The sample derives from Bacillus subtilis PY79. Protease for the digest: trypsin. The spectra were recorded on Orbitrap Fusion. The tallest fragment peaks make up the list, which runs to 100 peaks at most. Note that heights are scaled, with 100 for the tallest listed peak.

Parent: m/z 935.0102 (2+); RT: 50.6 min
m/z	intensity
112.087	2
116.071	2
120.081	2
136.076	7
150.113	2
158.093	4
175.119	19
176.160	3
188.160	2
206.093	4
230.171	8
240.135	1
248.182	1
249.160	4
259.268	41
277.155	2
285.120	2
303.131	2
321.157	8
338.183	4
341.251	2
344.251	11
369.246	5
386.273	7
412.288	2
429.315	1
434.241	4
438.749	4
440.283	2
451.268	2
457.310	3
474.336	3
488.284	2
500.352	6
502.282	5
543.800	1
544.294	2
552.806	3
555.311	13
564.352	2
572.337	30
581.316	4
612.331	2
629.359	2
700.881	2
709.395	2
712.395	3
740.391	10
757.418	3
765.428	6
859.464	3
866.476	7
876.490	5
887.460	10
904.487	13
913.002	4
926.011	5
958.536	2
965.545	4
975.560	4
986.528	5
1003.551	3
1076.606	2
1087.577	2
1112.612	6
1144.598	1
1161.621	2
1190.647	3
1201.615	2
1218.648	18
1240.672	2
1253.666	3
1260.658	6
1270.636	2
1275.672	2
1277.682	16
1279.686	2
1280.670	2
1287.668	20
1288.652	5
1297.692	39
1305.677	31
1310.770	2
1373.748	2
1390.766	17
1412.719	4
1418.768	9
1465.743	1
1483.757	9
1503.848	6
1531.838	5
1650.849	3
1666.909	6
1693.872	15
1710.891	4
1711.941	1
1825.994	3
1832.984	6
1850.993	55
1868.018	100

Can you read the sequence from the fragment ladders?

A precursor at m/z 935.0102 with charge 2+ means a neutral mass of 1868.006 Da.

y ions, from the C-terminus, starting at water plus a proton (19.018):
y1 175.119: +156.101 = R
y2 338.183: +163.064 = Y
y3 451.268: +113.085 = L/I
y4 564.352: +113.084 = L/I
y? 765.428: +201.076 = perhaps N + S (order unknown)
y? 866.476: +101.048 = T
y? 965.545: +99.069 = V
y? 1112.612: +147.067 = F
y? 1240.672: +128.060 = Q
y? 1297.692: +57.020 = G
y? 1412.719: +115.027 = D
y? 1483.757: +71.038 = A
Taking the last y ion from MH+ leaves 385.26 = R with the terminal +229.16

b ions, from the N-terminus, starting at a proton (1.007):
b1 386.273: +385.266 = R with the terminal +229.16
b2 457.310: +71.037 = A
b3 572.337: +115.027 = D
b4 629.359: +57.022 = G
b5 757.418: +128.059 = Q
b6 904.487: +147.069 = F
b7 1003.551: +99.064 = V
b9 1161.621: +158.070 = perhaps A + S, or G + T (order unknown)
b10 1218.648: +57.027 = G
b11 1305.677: +87.029 = S
b12 1418.768: +113.091 = L/I
b13 1531.838: +113.070 = L/I
Gap from the last b ion to MH+ - H2O: 319.16 = perhaps R + Y (order unknown)

Between the cleavages of b 1161.621 and y 765.428, by the precursor mass: 57.03 = G

The matched peptide is [TMT6plex]-RADGQFVTGGSILYR, calculated mass 1868.011 Da. Telling L from I takes more than these masses.

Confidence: confident
Fragment matches: 1297.692 y_12 | 1305.677 b_11 | 572.337 b_3 | 1287.668 b_11-H2O | 175.119 y_1 | 1218.648 b_10 | 1390.766 a_12 | 1277.682 a_11 | 555.311 b_3-NH3 | 904.487 b_6 | 887.460 b_6-NH3 | 740.391 b_5-NH3 | 1483.757 y_14 | 1418.768 b_12 | 230.171 cleaved tag | 321.157 y_2-NH3 | 866.476 y_8 | 136.076 Y immonium | 386.273 b_1 | 1503.848 a_13 | 765.428 y_7 | 1112.612 y_10 | 1288.652 b_11-NH3 | 986.528 b_7-NH3 | 876.490 a_6 | 502.282 b_7^2 | 926.011 precursor-H2O^2 | 1531.838 b_13 | 581.316 b_9^2 | 975.560 a_7 | 338.183 y_2 | 158.093 y_1-NH3 | 249.160 internal-LY-CO | 965.545 y_9 | 1412.719 y_13 | 434.241 y_3-NH3 | 757.418 b_5 | 457.310 b_2 | 1190.647 a_10 | 1003.551 b_7 | 552.806 b_8^2 | 700.881 b_12-H2O^2 | 120.081 F immonium | 112.087 R-NH3 immonium | 1087.577 b_8-NH3 | 440.283 b_2-NH3 | 1280.670 y_12-NH3 | 544.294 b_8-NH3^2 | 1279.686 y_12-H2O | 451.268 y_3 | 277.155 internal-LY | 629.359 b_4 | 564.352 y_4 | 612.331 b_4-NH3 | 1240.672 y_11 | 303.131 internal-TGGS | 1201.615 b_10-NH3 | 1161.621 b_9 | 429.315 a_2 | 1465.743 y_14-H2O | 1144.598 b_9-NH3 | 543.800 b_8-H2O^2